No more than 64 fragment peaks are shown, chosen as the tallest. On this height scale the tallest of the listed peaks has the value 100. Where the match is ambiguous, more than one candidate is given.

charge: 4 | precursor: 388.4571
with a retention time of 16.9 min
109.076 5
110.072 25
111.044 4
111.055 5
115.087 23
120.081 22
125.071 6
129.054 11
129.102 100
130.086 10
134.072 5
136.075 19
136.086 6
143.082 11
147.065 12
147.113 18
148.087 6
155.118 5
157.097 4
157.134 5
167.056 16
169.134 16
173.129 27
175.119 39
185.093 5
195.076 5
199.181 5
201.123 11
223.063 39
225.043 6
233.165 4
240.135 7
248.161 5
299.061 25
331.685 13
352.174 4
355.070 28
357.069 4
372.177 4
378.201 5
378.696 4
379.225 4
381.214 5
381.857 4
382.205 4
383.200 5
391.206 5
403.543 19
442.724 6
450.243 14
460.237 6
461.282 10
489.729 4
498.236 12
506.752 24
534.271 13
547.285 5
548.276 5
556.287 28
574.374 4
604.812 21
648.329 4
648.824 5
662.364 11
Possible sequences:
1. AALSPVQEHETGRR [0.99]
Chemical formula: C64H107N23O22 | Precursor error: +2.1 ppm | Explained intensity: 30% | Cleavages seen: 9 of 13 | Precursor neutral mass: 1549.799 Da | Residues whose order the peaks leave open: H9-T11, G12-R13
Fragment assignments: immonium H 110.072; a2 115.087; b2-H2O 125.071; y3(3+) 130.086; b2 143.082; y1 175.119; y6(2+) 378.201; y10(3+) 403.543; y7(2+) 442.724; y8-NH3(2+) 498.236; y8(2+) 506.752; y9-H2O(2+) 547.285; y9(2+) 556.287; y10(2+) 604.812; y11(2+) 648.329

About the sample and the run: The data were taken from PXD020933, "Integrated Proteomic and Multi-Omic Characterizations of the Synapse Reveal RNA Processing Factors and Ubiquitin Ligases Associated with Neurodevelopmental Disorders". The study covers Homo sapiens and Mus musculus. Sample conditions: strain: hiPSC-derived induced neurons; material: induced neurons; time: 3 weeks; extract: postsynaptic density fraction. The sample was digested using trypsin. Setup: Q Exactive, HCD.